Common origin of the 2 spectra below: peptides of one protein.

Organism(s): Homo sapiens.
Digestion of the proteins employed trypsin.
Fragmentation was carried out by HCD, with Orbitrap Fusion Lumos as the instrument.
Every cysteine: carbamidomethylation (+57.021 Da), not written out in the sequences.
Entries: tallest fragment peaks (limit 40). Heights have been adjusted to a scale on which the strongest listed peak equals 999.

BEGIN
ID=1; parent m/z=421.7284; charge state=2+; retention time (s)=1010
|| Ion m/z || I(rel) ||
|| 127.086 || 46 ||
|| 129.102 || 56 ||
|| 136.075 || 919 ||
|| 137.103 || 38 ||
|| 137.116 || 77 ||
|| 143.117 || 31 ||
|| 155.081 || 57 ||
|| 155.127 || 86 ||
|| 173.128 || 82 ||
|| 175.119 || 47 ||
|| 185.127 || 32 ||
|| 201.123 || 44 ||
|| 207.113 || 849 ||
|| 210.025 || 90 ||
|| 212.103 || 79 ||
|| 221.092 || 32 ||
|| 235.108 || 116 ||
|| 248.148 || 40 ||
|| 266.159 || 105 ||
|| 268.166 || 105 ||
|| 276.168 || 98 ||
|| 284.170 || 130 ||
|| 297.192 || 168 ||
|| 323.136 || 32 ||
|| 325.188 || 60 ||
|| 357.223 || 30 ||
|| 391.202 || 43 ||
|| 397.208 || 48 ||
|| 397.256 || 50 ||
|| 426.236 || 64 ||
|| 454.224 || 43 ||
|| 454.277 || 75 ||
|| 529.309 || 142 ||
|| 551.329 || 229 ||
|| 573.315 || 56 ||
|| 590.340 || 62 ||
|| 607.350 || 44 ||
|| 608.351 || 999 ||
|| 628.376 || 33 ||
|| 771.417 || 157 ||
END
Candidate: AYGPGLEK(+8.01), 99%
Matched peaks: {"127.086": "internal GP-28", "136.075": "imm(Y)", "137.116": "y1-18", "155.081": "internal GP", "155.127": "y1", "207.113": "a2", "212.103": "internal GPG", "221.092": "internal YG", "235.108": "b2", "266.159": "y2-18", "268.166": "internal PGL", "276.168": "y5^2+", "284.170": "y2", "325.188": "internal GPGL", "397.208": "internal PGLE", "397.256": "y3", "454.277": "y4", "551.329": "y5", "590.340": "y6-18", "608.351": "y6", "771.417": "y7"}

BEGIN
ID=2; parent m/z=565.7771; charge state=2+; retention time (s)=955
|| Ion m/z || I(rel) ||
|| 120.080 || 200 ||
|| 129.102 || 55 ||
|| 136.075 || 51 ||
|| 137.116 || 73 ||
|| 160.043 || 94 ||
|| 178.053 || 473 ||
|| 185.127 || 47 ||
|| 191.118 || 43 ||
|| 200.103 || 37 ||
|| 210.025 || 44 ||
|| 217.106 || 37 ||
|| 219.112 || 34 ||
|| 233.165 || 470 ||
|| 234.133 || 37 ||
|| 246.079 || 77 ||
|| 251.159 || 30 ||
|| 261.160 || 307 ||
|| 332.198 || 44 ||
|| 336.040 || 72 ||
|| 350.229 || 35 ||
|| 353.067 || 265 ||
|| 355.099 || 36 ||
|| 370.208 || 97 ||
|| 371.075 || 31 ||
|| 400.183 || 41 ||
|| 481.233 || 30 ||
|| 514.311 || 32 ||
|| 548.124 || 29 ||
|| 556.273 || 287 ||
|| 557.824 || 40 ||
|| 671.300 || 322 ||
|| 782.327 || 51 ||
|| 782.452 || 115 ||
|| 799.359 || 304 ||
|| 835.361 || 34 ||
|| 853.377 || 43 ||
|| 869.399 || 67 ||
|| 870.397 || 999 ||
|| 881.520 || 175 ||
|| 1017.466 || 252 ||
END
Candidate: IFAQDGEGQR(+10.01), 99%
Matched peaks: {"120.080": "imm(F)", "185.127": "y1", "191.118": "internal FA-28", "200.103": "internal AQ", "219.112": "internal FA", "233.165": "a2", "261.160": "b2", "332.198": "b3", "370.208": "y3", "400.183": "y7^2+", "556.273": "y5", "671.300": "y6", "782.327": "y7-17", "799.359": "y7", "853.377": "y8-17", "870.397": "y8", "1017.466": "y9"}

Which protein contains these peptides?
Filamin-B (FLNB, O75369).